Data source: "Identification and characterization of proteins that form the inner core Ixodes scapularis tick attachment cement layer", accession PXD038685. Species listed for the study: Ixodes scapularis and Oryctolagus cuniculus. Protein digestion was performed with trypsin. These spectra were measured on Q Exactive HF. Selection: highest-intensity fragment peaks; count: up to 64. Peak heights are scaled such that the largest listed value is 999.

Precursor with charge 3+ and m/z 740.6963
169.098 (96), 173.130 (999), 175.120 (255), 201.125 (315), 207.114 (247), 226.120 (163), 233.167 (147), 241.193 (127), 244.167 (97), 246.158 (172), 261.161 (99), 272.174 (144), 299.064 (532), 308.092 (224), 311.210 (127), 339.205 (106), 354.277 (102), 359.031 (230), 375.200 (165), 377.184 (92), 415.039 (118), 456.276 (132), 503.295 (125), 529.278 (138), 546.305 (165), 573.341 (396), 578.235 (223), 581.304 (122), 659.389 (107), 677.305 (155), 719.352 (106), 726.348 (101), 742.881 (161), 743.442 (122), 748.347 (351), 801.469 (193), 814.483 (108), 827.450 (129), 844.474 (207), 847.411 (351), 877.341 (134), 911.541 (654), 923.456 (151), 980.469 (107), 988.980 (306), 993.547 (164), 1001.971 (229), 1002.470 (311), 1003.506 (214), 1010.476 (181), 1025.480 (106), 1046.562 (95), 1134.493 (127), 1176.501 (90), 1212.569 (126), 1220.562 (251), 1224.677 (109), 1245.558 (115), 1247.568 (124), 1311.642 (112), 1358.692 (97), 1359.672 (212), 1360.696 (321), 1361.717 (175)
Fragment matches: 175.12 = y1 +R | 246.16 = y2 +A | 375.20 = y3 +E | 546.31 = y4 +K[Carbamyl] | 659.39 = y5 +L | 844.47 = y7 +GQ | 1010.48 = y17^2+ | 201.13 = b2 +SI | 1134.49 = b10 | 1247.57 = b11 +L | 923.46 = b16^2+ | 529.28 = y4-NH3 | 827.45 = y7-NH3 | 1001.97 = y17-NH3^2+ | 173.13 = a2 | 1002.47 = y17-NH3^2+ M+1
Top hit: SITDEERMDGLEGQLK[Carbamyl]EAR, good
Formula: C89H150N28O36S
Calculated mass: 2219.0488 Da
Matched intensity: 30%
Cleavages seen: 9 of 18
Stretches of unproven order: S1-I2, T3-G10, G13-Q14